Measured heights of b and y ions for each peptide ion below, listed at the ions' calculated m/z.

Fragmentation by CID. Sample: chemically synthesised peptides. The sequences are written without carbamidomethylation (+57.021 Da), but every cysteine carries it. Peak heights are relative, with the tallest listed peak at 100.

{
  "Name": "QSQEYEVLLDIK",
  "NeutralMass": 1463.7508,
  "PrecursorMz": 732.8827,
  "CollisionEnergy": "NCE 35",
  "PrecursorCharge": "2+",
  "masses": [216.098, 260.197, 344.156, 375.224, 415.255, 473.199, 488.308, 496.787, 561.308, 601.392, 625.337, 636.262, 668.853, 700.460, 765.305, 829.503, 977.457, 992.566, 1090.542, 1121.609, 1205.568, 1249.667, 1318.652, 1336.699],
  "heights": [4, 58, 3, 8, 5, 8, 56, 10, 10, 52, 13, 16, 40, 100, 1, 4, 10, 3, 3, 3, 52, 42, 45, 12],
  "assignment": ["b2", "y2", "b3", "y3", "y7^2", "b4", "y4", "y8^2", "y9^2", "y5", "y10^2", "b5", "y11^2", "y6", "b6", "y7", "b8", "y8", "b9", "y9", "b10", "y10", "b11", "y11"]
}

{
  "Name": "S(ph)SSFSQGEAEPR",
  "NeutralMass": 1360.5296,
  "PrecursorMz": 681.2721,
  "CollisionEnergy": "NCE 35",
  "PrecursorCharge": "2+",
  "masses": [255.038, 272.172, 342.070, 393.691, 401.214, 437.207, 472.251, 489.138, 510.741, 554.257, 576.170, 597.773, 601.294, 658.315, 704.229, 761.250, 786.374, 873.406, 890.293, 961.330, 1020.474, 1090.372, 1107.506, 1187.425],
  "heights": [10, 100, 8, 1, 49, 3, 42, 4, 7, 21, 8, 4, 16, 59, 6, 5, 27, 68, 8, 10, 20, 45, 6, 2],
  "assignment": ["b2", "y2", "b3", "y7^2", "y3", "y8^2", "y4", "b4", "y9^2", "y10^2", "b5", "y11^2", "y5", "y6", "b6", "b7", "y7", "y8", "b8", "b9", "y9", "b10", "y10", "b11"]
}

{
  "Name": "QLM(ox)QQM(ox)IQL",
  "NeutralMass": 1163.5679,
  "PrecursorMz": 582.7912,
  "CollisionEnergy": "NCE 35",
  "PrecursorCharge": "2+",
  "masses": [242.150, 260.160, 373.245, 389.185, 517.244, 520.280, 645.302, 776.397, 792.338, 905.422],
  "heights": [23, 13, 20, 13, 100, 7, 13, 3, 27, 40],
  "assignment": ["b2", "y2", "y3", "b3", "b4", "y4", "b5", "y6", "b6", "b7"]
}

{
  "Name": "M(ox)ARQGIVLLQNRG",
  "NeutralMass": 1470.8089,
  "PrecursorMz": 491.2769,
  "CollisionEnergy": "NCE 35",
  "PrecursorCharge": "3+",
  "masses": [232.140, 237.625, 280.634, 294.167, 337.176, 346.183, 350.709, 375.181, 386.710, 400.243, 443.252, 456.785, 474.242, 485.296, 499.794, 560.261, 563.824, 587.326, 620.845, 627.375, 662.894, 673.345, 700.410, 772.413, 799.478, 885.497],
  "heights": [1, 1, 2, 12, 11, 27, 22, 2, 35, 16, 100, 6, 82, 3, 54, 2, 24, 51, 12, 2, 5, 16, 21, 23, 6, 14],
  "assignment": ["y2", "y4^2", "b5^2", "y5^2", "b6^2", "y3", "y6^2", "b3", "b7^2", "y7^2", "b8^2", "y8^2", "y4", "y9^2", "b9^2", "b5", "b10^2", "y5", "b11^2", "y11^2", "y12^2", "b6", "y6", "b7", "y7", "b8"]
}

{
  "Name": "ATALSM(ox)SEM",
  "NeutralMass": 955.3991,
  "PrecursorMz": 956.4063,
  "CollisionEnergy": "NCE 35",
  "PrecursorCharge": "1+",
  "masses": [357.213, 366.133, 444.245, 513.168, 591.281, 600.200, 678.313, 713.284, 784.322, 807.355, 885.369],
  "heights": [5, 3, 12, 34, 30, 70, 23, 41, 44, 100, 3],
  "assignment": ["b4", "y3", "b5", "y4", "b6", "y5", "b7", "y6", "y7", "b8", "y8"]
}

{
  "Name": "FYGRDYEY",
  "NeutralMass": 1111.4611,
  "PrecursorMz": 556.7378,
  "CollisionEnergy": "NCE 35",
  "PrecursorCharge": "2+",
  "masses": [182.081, 311.124, 373.161, 401.672, 466.201, 474.187, 483.204, 524.262, 639.289, 745.315, 802.337, 931.394, 965.400],
  "heights": [23, 18, 2, 2, 50, 7, 6, 5, 10, 2, 100, 81, 7],
  "assignment": ["y1", "y2", "y5^2", "y6^2", "b7^2", "y3", "y7^2", "b4", "b5", "y5", "y6", "b7", "y7"]
}

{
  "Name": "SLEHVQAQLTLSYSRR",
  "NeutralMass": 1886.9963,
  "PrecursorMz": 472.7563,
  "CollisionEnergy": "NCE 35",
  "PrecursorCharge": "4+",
  "masses": [201.123, 347.680, 383.198, 391.219, 398.891, 441.743, 447.227, 498.285, 503.769, 520.286, 554.293, 562.315, 563.301, 566.293, 597.833, 600.995, 661.862, 694.352, 711.397, 893.448],
  "heights": [6, 2, 3, 2, 2, 17, 4, 22, 2, 4, 2, 7, 100, 1, 12, 7, 3, 2, 4, 1],
  "assignment": ["b2", "b6^2", "b7^2", "y6^2", "y10^3", "y7^2", "b8^2", "y8^2", "b9^2", "y13^3", "b10^2", "y9^2", "y14^3", "b5", "y10^2", "y15^3", "y11^2", "b6", "y12^2", "b8"]
}

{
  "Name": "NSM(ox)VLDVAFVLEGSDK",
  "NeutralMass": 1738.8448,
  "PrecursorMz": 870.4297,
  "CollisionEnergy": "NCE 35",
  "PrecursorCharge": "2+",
  "masses": [262.140, 349.172, 406.193, 448.186, 483.251, 535.236, 561.270, 646.840, 648.320, 676.297, 696.374, 747.388, 769.892, 775.365, 813.408, 846.403, 894.457, 965.494, 993.471, 1064.562, 1092.539, 1179.589, 1205.623, 1292.673, 1334.666, 1391.688, 1478.720, 1538.777, 1593.746],
  "heights": [2, 24, 25, 23, 1, 39, 24, 2, 72, 16, 3, 46, 13, 43, 14, 33, 83, 100, 18, 33, 34, 67, 17, 66, 17, 25, 4, 2, 3],
  "assignment": ["y2", "y3", "y4", "b4", "y9^2", "y5", "b5", "y12^2", "y6", "b6", "y13^2", "y7", "y14^2", "b7", "y15^2", "b8", "y8", "y9", "b9", "y10", "b10", "y11", "b11", "y12", "b12", "b13", "b14", "y14", "b15"]
}

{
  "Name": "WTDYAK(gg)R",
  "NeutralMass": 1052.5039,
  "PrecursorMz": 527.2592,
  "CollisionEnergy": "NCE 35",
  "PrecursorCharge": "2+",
  "masses": [175.119, 288.134, 383.696, 403.161, 417.257, 434.220, 440.203, 488.294, 566.225, 637.262, 651.357, 766.384, 867.432, 879.400],
  "heights": [6, 24, 3, 10, 13, 4, 2, 30, 5, 3, 23, 100, 19, 12],
  "assignment": ["y1", "b2", "y5^2", "b3", "y2", "y6^2", "b6^2", "y3", "b4", "b5", "y4", "y5", "y6", "b6"]
}